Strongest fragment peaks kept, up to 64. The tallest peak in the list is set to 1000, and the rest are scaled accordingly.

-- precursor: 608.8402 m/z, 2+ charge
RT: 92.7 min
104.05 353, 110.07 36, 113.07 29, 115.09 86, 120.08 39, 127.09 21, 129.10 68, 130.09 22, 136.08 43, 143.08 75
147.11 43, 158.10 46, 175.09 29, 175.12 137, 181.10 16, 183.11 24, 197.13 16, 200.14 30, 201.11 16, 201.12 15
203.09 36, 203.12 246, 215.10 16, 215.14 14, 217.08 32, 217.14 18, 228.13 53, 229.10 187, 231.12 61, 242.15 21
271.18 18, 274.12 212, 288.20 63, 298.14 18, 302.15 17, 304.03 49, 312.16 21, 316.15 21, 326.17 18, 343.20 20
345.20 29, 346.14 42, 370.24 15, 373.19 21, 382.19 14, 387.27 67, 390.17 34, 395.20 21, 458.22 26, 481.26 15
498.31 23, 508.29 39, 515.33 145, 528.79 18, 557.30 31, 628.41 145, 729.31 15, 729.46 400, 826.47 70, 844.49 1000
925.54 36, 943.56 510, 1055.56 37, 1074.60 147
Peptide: AAMVDTLQVLR
Confidence: 99%
Could also be: none
Modified residues: none
Calculated mass: 1215.6645 Da
Bond coverage: 9 of 10
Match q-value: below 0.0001
Precursor neutral mass: 1215.666 Da
Residues the ladder does not order: none
Peak annotations: y7+ at 844.49, y8+ at 943.56, y6+ at 729.46, imm M at 104.05, int MV-CO at 203.12, b3+ at 274.12, y9+ at 1074.60, y4+ at 515.33, y5+ at 628.41, y1+ at 175.12, a2+ at 115.09, b2+ at 143.08, y7-H2O+ at 826.47, y3+ at 387.27, y2+ at 288.20, int MV at 231.12, int QV at 228.13, int MVD at 346.14, y8-H2O+ at 925.54, int DT at 217.08, int QV-CO at 200.14, a4+ at 345.20, int DTLQ at 458.22, y4-NH3+ at 498.31, int LQ at 242.15, int VDT at 316.15, b4+ at 373.19, int TLQ at 343.20, y2-NH3+ at 271.18, int VDT-H2O at 298.14, int AMV at 302.15, int VD at 215.10, int TL-H2O at 197.13, y3-NH3+ at 370.24, int TL at 215.14

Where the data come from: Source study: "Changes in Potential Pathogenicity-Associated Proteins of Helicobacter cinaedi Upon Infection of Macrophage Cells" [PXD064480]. This sample is of Helicobacter cinaedi CCUG 18818 = ATCC BAA-847 origin. The protein sample was treated with trypsin for digestion. Spectra from Q Exactive HF.